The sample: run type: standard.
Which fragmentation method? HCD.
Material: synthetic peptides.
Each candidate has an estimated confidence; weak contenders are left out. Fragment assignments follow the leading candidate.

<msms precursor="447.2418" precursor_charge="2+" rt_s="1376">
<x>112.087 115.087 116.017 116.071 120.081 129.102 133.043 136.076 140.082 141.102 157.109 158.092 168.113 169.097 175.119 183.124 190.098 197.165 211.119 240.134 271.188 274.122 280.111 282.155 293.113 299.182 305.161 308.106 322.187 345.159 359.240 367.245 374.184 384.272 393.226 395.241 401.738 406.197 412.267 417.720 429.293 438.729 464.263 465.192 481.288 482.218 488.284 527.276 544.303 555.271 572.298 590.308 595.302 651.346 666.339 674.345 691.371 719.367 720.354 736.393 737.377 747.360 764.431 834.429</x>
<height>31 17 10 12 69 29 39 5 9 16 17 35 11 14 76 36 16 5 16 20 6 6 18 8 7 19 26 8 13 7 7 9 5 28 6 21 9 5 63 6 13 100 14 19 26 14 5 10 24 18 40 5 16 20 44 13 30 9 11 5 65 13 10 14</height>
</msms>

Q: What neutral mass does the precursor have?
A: Taking the proton mass 1.00728 off the m/z and then multiplying by 2 gives 892.469 Da.

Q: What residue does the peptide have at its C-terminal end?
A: The residue is arginine (R).

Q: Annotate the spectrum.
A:
| m/z | ion |
|---|---|
| 175.119 | y1 +R |
| 322.187 | y2 +F |
| 482.218 | y3 +C[Carbamidomethyl] |
| 595.302 | y4 +L |
| 666.339 | y5 +A |
| 737.377 | y6 +A |
| 299.182 | b3 +RAA |
| 412.267 | b4 +L |
| 572.298 | b5 +C[Carbamidomethyl] |
| 719.367 | b6 +F |
| 157.109 | y1-H2O |
| 158.092 | y1-NH3 |
| 305.161 | y2-NH3 |
| 465.192 | y3-NH3 |
| 720.354 | y6-NH3 |
| 211.119 | b2-NH3 |
| 282.155 | b3-NH3 |
| 395.241 | b4-NH3 |
| 555.271 | b5-NH3 |
| 271.188 | a3 |
| 384.272 | a4 |
| 544.303 | a5 |
| 691.371 | a6 |
| 438.729 | precursor-NH3++ |
| 274.122 | internal LC[Carbamidomethyl] |
| 280.111 | internal C[Carbamidomethyl]F-CO |
| 308.106 | internal C[Carbamidomethyl]F |
| 345.159 | internal ALC[Carbamidomethyl] |
| 112.087 | imm. R-NH3 |
| 120.081 | imm. F |
| 133.043 | imm. C(cam) |

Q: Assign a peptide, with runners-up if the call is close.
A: RAALC[Carbamidomethyl]FR
Reliability: secure, 99%

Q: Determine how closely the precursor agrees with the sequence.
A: By calculation the m/z is 447.2423, which means an error of -1.2 ppm.